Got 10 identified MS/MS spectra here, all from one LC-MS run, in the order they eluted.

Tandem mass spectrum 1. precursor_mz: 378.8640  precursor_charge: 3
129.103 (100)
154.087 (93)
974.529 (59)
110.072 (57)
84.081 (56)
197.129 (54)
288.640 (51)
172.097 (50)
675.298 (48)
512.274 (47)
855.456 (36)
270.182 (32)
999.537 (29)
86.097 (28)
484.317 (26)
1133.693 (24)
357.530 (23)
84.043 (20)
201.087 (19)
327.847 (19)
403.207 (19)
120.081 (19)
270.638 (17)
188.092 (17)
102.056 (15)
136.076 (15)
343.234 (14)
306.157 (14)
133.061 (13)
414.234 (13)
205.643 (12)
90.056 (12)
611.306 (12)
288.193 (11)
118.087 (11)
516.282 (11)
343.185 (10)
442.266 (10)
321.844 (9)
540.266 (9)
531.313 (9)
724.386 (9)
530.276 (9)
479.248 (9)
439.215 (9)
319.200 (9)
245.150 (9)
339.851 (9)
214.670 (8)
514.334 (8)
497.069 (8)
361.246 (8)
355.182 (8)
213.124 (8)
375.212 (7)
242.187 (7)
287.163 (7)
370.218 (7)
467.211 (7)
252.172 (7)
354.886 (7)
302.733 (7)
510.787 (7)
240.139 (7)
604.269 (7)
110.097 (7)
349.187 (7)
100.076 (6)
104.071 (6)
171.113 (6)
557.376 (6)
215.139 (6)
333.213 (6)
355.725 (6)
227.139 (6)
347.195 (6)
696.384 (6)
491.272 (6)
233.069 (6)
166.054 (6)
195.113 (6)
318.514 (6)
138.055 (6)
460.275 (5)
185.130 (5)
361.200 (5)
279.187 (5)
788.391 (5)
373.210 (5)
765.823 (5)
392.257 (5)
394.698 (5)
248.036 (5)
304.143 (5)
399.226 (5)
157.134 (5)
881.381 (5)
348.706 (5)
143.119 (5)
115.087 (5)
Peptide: RM(+15.99)YHALKEA - good
Peak assignments:
mz,ion
84.043,immonium E-H2O
84.081,immonium K-NH3
86.097,immonium L/I
90.056,y1+
102.056,immonium E
110.072,immonium H
136.076,immonium Y
201.087,y2-H2O+
304.143,b2+
347.195,y3+
357.530,prec-CH4SO+++
394.698,b6++
403.207,b3-CH4SO+
439.215,a3+
442.266,y4-H2O+
460.275,y4+
467.211,b3+
531.313,y5+
540.266,b4-CH4SO+
604.269,b4+
611.306,b5-CH4SO+
675.298,b5+
788.391,b6+

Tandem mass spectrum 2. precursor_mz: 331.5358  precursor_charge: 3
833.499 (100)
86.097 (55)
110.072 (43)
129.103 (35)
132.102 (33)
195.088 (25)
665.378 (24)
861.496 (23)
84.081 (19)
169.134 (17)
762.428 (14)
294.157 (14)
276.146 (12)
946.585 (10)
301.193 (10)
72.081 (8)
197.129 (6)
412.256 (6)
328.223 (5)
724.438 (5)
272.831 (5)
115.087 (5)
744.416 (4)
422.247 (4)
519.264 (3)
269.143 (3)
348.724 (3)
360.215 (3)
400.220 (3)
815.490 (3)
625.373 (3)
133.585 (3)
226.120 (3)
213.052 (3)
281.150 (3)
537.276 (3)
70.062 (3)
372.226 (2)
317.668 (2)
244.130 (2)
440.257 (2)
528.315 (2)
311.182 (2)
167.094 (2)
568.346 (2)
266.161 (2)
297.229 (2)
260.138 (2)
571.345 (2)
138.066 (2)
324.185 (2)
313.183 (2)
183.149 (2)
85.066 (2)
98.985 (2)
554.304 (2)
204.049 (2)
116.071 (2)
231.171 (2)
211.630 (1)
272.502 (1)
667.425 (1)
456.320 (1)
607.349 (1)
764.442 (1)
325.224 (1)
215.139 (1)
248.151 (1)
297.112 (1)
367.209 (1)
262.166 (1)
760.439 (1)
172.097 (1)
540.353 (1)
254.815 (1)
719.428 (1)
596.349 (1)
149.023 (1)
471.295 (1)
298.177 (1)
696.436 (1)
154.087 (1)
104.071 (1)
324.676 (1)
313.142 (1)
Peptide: HGVKDKPVL - firm
Peak assignments:
mz,ion
72.081,immonium V
84.081,immonium K-NH3
86.097,immonium L/I
110.072,immonium H
132.102,y1+
167.094,a2+
169.134,PV-CO internal
195.088,b2+
197.129,PV internal
211.630,b4++
231.171,y2+
244.130,KD internal
260.138,b5-H2O++
266.161,a3+
269.143,b5++
276.146,b3-H2O+
294.157,b3+
324.185,b6-H2O++
324.676,b6-NH3++
325.224,KPV internal
328.223,y3+
372.226,KDK internal
400.220,GVKD internal
456.320,y4+
471.295,VKDK internal
519.264,b5-H2O+
537.276,b5+
571.345,y5+
665.378,b6+
744.416,b7-H2O+
762.428,b7+
833.499,a8+
861.496,b8+

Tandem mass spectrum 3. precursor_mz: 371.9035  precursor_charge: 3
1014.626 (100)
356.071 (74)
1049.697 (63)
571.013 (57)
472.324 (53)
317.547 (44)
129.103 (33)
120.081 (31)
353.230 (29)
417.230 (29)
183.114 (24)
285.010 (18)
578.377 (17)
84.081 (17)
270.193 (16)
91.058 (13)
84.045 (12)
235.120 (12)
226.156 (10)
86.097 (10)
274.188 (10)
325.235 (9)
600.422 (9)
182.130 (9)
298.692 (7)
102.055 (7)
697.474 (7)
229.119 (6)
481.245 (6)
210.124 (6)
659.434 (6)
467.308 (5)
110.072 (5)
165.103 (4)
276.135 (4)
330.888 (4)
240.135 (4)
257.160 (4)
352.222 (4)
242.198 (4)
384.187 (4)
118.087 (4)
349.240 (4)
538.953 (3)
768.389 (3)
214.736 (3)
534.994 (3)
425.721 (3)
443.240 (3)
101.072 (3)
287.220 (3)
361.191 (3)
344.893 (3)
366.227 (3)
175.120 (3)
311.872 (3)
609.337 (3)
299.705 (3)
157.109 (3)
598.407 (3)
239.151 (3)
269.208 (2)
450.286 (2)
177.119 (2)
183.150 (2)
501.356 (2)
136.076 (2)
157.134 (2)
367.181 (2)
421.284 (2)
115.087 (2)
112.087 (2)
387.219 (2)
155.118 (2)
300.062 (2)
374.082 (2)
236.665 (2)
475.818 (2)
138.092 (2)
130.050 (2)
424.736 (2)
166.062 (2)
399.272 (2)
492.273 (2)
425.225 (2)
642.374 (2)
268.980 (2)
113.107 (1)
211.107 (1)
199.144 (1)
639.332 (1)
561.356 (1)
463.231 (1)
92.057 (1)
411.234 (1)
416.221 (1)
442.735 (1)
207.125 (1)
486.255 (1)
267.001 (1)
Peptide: RLM(+15.99)PKVVRV - firm
Peak assignments:
mz,ion
84.081,immonium K-NH3
86.097,immonium L/I
112.087,immonium R-NH3
118.087,y1+
236.665,y4++
242.198,a2+
257.160,y2-NH3+
270.193,b2+
274.188,y2+
349.240,y6++
353.230,b3-CH4SO+
366.227,prec-NH3+++
417.230,b3+
450.286,b4-CH4SO+
472.324,y4+
578.377,b5-CH4SO+
600.422,y5+
642.374,b5+
697.474,y6+

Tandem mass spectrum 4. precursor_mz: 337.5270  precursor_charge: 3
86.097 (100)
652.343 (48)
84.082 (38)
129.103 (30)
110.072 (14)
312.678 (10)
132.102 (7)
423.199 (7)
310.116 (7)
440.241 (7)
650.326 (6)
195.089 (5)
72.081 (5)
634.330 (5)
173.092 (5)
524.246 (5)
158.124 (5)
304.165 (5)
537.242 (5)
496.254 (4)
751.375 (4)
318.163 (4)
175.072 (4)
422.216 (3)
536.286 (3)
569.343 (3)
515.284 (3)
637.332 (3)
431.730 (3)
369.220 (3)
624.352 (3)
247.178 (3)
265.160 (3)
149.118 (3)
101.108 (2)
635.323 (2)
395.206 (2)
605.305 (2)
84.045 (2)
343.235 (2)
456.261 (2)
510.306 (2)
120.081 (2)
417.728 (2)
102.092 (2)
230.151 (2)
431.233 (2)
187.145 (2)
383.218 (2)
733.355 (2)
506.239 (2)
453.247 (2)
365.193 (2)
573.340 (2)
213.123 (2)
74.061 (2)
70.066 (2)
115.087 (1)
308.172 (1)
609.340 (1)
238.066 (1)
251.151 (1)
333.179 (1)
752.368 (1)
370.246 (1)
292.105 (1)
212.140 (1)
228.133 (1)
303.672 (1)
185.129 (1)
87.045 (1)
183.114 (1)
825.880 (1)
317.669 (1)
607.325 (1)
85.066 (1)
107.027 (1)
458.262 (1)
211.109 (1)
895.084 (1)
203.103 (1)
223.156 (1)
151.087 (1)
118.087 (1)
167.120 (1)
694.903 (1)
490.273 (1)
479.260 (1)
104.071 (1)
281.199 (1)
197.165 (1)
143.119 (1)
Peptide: KTIDGHINL - firm
Peak assignments:
mz,ion
74.061,immonium T
84.082,immonium K-NH3
86.097,immonium L/I
101.108,a1+
110.072,immonium H
132.102,y1+
195.089,GH internal
212.140,b2-H2O+
213.123,b2-NH3+
223.156,HI-CO internal
230.151,b2+
251.151,HI internal
308.172,GHI internal
310.116,DGH internal
317.669,b6-H2O++
318.163,b6-NH3++
343.235,b3+
365.193,HIN internal
383.218,b7++
422.216,GHIN internal
423.199,IDGH internal
431.233,b8-H2O++
431.730,b8-NH3++
440.241,b8++
458.262,b4+
479.260,y4-NH3+
515.284,b5+
536.286,y5-NH3+
624.352,a6+
634.330,b6-H2O+
635.323,b6-NH3+
650.326,y6-H2O+
652.343,b6+

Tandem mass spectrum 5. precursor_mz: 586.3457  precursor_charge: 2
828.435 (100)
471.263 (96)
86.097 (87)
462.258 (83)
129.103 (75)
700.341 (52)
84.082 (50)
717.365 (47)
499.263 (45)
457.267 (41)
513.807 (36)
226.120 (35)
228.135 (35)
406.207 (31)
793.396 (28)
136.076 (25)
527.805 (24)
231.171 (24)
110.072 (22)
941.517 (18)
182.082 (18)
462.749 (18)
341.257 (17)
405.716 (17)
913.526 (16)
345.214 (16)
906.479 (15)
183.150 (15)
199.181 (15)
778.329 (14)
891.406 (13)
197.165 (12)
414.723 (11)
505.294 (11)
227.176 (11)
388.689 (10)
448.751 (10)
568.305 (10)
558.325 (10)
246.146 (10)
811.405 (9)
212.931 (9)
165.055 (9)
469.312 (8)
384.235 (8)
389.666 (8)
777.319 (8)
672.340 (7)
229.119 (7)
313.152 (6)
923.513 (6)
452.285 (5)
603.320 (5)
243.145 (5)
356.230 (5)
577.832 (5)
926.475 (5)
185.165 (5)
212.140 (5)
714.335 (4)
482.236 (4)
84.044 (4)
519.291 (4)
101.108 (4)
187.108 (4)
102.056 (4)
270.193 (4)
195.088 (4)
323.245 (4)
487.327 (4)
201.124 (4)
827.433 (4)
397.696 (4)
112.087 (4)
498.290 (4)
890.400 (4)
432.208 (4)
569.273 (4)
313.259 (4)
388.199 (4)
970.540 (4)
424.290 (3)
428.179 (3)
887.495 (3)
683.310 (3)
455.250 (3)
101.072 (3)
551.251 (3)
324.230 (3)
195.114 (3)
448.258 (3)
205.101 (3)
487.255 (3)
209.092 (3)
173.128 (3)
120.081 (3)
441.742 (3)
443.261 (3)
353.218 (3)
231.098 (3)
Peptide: RLNDSNKILV - firm
Peak assignments:
mz,ion
84.082,immonium K-NH3
86.097,immonium L/I
101.108,immonium K
112.087,immonium R-NH3
199.181,IL-CO internal
227.176,IL internal
228.135,LN internal
231.171,y2+
243.145,NK internal
270.193,b2+
356.230,NKI internal
384.235,b3+
405.716,b7-H2O++
406.207,b7-NH3++
414.723,b7++
443.261,SNKI internal
462.258,b8-H2O++
462.749,b8-NH3++
469.312,NKIL internal
471.263,b8++
482.236,b4-NH3+
499.263,b4+
519.291,b9-NH3++
527.805,b9++
569.273,b5-NH3+
577.832,prec-NH3++
672.340,a6+
683.310,b6-NH3+
700.341,b6+
811.405,b7-NH3+
828.435,b7+
913.526,a8+
923.513,b8-H2O+
941.517,b8+

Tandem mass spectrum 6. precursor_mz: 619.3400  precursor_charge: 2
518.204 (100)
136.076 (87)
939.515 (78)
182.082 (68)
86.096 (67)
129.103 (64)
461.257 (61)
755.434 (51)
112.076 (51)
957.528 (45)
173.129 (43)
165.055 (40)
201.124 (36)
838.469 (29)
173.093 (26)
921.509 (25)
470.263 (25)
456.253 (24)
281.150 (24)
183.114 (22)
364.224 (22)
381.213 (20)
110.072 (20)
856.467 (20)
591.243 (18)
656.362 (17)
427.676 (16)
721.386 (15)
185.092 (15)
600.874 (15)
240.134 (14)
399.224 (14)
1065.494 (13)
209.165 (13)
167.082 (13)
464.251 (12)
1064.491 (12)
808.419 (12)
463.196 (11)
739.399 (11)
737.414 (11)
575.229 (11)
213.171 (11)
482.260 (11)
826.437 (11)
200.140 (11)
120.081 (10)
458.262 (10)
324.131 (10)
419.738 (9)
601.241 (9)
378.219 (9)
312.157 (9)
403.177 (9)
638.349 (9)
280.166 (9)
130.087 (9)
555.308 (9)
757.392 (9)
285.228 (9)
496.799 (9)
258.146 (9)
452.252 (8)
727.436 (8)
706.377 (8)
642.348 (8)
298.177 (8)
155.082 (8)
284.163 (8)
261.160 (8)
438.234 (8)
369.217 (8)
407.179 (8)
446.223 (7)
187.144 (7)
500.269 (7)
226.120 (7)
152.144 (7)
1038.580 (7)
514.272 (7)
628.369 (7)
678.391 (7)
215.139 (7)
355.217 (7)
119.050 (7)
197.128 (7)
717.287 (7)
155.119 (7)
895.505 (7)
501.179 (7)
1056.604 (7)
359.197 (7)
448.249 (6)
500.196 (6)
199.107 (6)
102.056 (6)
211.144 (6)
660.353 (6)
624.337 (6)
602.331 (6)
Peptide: LSEKPTVTTVY - firm
Peak assignments:
mz,ion
86.096,immonium L/I
102.056,immonium E
136.076,immonium Y
173.129,a2+
182.082,y1+
183.114,b2-H2O+
201.124,b2+
280.166,PTV-H2O internal
281.150,y2+
298.177,PTV internal
312.157,b3-H2O+
369.217,b7-H2O++
378.219,b7++
399.224,PTVT internal
419.738,b8-H2O++
458.262,b4+
470.263,b9-H2O++
500.269,PTVTT internal
628.369,a6+
638.349,b6-H2O+
656.362,b6+
727.436,a7+
737.414,b7-H2O+
755.434,b7+
838.469,b8-H2O+
939.515,b9-H2O+
957.528,b9+
1038.580,b10-H2O+
1056.604,b10+

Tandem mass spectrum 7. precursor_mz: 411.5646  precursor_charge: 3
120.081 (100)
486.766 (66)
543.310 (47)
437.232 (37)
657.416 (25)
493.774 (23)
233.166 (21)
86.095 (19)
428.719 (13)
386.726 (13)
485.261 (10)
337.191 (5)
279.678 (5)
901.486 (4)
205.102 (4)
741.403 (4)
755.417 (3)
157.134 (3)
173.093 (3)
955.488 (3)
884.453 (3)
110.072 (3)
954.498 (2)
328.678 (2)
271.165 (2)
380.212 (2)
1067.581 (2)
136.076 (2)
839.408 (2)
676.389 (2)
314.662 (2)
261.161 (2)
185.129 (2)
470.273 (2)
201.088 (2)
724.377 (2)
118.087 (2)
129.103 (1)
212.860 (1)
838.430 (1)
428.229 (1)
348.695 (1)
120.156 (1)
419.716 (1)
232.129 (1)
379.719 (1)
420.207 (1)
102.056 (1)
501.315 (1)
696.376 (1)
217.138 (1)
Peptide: FLAEDRRINV - firm
Peak assignments:
mz,ion
86.095,immonium L/I
102.056,immonium E
118.087,y1+
120.081,immonium F
157.134,LA-CO internal
173.093,AE-CO internal
185.129,LA internal
201.088,AE internal
232.129,y2+
233.166,a2+
261.161,b2+
386.726,y6++
486.766,y8++
501.315,y4+
543.310,y9++
657.416,y5+
755.417,y6-NH3+
884.453,y7-NH3+
901.486,y7+
955.488,y8-NH3+

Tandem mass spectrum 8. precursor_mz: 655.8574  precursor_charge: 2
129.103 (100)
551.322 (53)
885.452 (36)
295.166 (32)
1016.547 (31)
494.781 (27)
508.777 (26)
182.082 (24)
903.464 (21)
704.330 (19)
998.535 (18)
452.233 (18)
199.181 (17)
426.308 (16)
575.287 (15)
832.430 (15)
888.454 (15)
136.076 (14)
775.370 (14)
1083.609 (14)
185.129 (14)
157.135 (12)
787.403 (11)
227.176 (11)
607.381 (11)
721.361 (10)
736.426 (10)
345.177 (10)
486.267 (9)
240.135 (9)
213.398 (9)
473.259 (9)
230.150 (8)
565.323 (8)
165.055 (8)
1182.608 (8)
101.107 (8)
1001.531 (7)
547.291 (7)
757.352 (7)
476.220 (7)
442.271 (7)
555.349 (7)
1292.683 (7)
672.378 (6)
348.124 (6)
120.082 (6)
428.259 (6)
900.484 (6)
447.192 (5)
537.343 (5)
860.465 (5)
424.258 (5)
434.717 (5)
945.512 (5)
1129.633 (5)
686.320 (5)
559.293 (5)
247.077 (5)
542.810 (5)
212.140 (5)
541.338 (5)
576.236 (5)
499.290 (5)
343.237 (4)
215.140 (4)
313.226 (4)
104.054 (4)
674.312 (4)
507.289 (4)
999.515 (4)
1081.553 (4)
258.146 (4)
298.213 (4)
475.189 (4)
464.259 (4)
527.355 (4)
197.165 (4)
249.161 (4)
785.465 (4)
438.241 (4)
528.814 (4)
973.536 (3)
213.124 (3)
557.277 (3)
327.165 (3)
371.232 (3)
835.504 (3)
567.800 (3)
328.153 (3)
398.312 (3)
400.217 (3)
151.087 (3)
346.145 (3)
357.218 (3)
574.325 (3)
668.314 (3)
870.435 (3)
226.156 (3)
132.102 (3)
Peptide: KTDMVEKALLY - firm
Peak assignments:
mz,ion
101.107,a1+
104.054,immonium M
136.076,immonium Y
182.082,y1+
212.140,b2-H2O+
213.124,b2-NH3+
230.150,b2+
295.166,y2+
298.213,ALL internal
313.226,KAL internal
327.165,b3-H2O+
328.153,b3-NH3+
345.177,b3+
346.145,DMV internal
348.124,TDM internal
426.308,KALL internal
442.271,EKAL internal
447.192,TDMV internal
452.233,b8++
475.189,DMVE internal
476.220,b4+
508.777,b9++
547.291,a5+
557.277,b5-H2O+
565.323,b10++
575.287,b5+
607.381,y5+
686.320,b6-H2O+
704.330,b6+
736.426,y6+
832.430,b7+
835.504,y7+
885.452,b8-H2O+
903.464,b8+
998.535,b9-H2O+
999.515,b9-NH3+
1016.547,b9+
1081.553,y9+
1129.633,b10+
1182.608,y10+

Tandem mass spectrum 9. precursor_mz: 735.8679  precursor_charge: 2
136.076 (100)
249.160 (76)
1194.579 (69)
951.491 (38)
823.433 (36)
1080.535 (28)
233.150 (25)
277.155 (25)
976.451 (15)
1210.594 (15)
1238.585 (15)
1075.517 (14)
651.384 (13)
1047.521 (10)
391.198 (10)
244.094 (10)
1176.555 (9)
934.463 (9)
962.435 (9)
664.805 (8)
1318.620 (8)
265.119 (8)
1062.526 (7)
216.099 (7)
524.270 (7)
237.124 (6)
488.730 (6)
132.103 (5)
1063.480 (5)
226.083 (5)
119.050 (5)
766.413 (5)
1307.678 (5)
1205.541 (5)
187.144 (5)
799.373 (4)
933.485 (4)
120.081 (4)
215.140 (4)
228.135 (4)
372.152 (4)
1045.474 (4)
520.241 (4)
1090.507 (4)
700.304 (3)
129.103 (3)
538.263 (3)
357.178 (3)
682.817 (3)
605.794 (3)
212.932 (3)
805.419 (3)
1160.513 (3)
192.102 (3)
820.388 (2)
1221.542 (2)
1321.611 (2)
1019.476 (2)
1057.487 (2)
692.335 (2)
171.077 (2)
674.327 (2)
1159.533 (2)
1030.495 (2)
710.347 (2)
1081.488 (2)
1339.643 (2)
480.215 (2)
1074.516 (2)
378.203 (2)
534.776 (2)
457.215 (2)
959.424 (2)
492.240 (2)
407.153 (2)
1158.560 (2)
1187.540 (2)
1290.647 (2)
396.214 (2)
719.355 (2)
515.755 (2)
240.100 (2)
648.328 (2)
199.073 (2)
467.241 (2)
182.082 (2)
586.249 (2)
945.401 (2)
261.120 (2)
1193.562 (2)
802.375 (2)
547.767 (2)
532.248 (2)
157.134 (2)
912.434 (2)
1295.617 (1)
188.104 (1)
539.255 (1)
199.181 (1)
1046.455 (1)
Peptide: YLNEQGDRVYTL - firm
Peak assignments:
mz,ion
132.103,y1+
136.076,immonium Y
215.140,y2-H2O+
216.099,NE-CO internal
226.083,NE-H2O internal
228.135,LN internal
233.150,y2+
237.124,YT-CO internal
244.094,NE internal
249.160,a2+
265.119,YT internal
277.155,b2+
357.178,LNE internal
372.152,NEQ internal
378.203,y3-H2O+
391.198,b3+
396.214,y3+
457.215,QGDR internal
467.241,y8-H2O++
480.215,b8-NH3++
488.730,b8++
520.241,b4+
538.263,b9++
651.384,y5+
766.413,y6+
805.419,y7-H2O+
823.433,y7+
933.485,y8-H2O+
934.463,y8-NH3+
951.491,y8+
959.424,b8-NH3+
976.451,b8+
1047.521,a9+
1062.526,y9-H2O+
1075.517,b9+
1080.535,y9+
1194.579,y10+
1210.594,a10+
1238.585,b10+
1290.647,y11-NH3+
1321.611,b11-H2O+
1339.643,b11+

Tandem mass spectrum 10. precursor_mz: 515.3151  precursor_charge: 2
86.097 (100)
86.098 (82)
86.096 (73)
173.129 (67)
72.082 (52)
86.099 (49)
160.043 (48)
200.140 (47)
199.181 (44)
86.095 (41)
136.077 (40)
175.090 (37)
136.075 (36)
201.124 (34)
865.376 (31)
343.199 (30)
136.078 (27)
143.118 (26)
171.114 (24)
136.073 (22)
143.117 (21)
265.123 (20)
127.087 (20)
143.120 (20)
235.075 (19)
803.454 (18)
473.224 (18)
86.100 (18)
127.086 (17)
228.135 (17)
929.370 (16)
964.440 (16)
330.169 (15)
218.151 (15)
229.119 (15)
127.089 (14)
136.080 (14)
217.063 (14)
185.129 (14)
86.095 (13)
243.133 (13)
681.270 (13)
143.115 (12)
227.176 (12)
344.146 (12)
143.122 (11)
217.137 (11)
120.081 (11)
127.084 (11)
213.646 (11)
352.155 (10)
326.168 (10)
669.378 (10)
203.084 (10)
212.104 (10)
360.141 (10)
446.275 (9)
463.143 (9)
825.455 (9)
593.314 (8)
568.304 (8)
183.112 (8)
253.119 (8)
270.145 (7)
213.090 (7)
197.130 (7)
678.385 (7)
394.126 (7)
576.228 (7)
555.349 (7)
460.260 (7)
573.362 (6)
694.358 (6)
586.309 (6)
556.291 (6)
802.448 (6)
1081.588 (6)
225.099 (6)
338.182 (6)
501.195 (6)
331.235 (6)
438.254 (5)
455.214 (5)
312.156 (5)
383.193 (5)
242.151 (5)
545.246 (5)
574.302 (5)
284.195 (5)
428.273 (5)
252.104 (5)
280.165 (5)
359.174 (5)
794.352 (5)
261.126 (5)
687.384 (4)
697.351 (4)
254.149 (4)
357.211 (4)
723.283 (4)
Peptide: LLTEELIKA - good
Peak assignments:
mz,ion
86.096,immonium L/I
199.181,a2+
200.140,y2-H2O+
201.124,y2-NH3+
218.151,y2+
227.176,b2+
331.235,y3+
555.349,y5-H2O+
568.304,b5-H2O+
573.362,y5+
586.309,b5+
803.454,y7+

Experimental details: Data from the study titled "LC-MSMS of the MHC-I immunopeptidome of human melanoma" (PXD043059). Sample species: Homo sapiens. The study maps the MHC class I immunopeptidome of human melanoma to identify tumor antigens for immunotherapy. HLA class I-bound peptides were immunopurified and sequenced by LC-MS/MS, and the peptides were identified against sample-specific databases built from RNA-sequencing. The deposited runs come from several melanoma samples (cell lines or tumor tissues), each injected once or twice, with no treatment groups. Sample conditions: extract: MHC class I immunoprecipitated peptides. There was no protease digestion in this experiment. For these measurements the instrument was orbitrap.